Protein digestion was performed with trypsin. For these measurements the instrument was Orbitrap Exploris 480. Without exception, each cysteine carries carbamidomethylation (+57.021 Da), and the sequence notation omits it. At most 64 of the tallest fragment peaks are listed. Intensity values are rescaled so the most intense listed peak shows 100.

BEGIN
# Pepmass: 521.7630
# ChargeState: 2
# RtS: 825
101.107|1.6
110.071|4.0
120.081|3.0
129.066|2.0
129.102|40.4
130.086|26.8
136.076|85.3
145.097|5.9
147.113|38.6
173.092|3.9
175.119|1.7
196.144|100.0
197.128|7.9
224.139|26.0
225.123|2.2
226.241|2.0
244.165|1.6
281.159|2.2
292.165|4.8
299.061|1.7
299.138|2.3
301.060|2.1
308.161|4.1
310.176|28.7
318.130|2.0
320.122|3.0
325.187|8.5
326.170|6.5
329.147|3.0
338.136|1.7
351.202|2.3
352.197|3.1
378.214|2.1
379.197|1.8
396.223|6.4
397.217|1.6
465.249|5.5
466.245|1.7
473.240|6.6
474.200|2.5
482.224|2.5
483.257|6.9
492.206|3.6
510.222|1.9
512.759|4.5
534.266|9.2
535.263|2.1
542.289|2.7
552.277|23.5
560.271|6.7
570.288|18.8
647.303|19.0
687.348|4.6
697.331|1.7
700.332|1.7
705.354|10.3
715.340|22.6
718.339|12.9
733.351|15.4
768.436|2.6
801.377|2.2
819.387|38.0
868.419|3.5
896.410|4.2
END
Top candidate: not identified